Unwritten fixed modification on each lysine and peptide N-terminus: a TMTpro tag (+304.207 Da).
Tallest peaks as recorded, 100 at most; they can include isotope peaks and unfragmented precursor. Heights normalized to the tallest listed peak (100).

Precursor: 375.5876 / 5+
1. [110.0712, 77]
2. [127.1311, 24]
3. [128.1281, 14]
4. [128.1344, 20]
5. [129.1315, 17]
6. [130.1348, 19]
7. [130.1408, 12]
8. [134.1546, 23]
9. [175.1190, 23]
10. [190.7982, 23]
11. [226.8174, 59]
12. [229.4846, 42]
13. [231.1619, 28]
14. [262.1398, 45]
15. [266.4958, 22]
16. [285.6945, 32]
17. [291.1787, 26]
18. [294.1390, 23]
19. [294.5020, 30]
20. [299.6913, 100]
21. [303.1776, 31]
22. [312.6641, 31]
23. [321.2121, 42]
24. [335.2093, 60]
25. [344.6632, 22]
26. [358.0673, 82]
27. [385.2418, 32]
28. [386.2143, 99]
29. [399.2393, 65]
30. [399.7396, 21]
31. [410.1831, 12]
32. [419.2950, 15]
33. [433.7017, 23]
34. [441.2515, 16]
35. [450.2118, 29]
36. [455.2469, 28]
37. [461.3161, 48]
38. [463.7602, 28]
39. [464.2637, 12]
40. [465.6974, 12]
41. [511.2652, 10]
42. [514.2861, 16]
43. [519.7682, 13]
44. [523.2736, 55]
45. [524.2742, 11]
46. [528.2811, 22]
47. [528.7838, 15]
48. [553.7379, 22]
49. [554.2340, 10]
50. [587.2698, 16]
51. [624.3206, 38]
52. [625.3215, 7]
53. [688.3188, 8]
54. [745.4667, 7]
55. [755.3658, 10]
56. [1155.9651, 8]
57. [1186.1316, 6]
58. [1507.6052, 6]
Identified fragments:
| m/z | ion |
|---|---|
| 175.1190 | y1 |
| 303.1776 | y2 |
| 450.2118 | y3 |
| 587.2698 | y4 |
| 294.1390 | y4 2+ |
| 688.3188 | y5 |
| 344.6632 | y5 2+ |
| 410.1831 | y6 2+ |
| 461.3161 | b1 |
| 231.1619 | b1 2+ |
| 299.6913 | b2 2+ |
| 335.2093 | b3 2+ |
| 399.2393 | b4 2+ |
| 266.4958 | b4 3+ |
| 463.7602 | b5 2+ |
| 528.2811 | b6 2+ |
| 386.2143 | y3-CH4SO |
| 523.2736 | y4-CH4SO |
| 262.1398 | y4-CH4SO 2+ |
| 624.3206 | y5-CH4SO |
| 312.6641 | y5-CH4SO 2+ |
| 755.3658 | y6-CH4SO |
| 465.6974 | y7-H2O 2+ |
| 291.1787 | b2-NH3 2+ |
| 455.2469 | b5-NH3 2+ |
| 519.7682 | b6-NH3 2+ |
| 110.0712 | imm(H) |
| 127.1311 | reporter |
| 128.1281 | reporter |
| 128.1344 | reporter |
| 129.1315 | reporter |
| 130.1348 | reporter |
| 130.1408 | reporter |
| 134.1546 | reporter |
| 399.7396 | b4 2+ 13C |
| 464.2637 | b5 2+ 13C |
| 524.2742 | y4-CH4SO 13C |
| 528.7838 | b6 2+ 13C |
| 625.3215 | y5-CH4SO 13C |
Candidate sequences: {"RHAQEEMTHM(ox)QR": "near certain, 99%"}
Molecular formula: C69[13C]7H125N25[15N]2O24S2 | Theoretical neutral mass: 1872.9008 Da | Precursor mass error: +0.4 ppm | Order not fixed by the main ion series: none

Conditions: Proteolysis: trypsin. Which instrument? Orbitrap Fusion Lumos.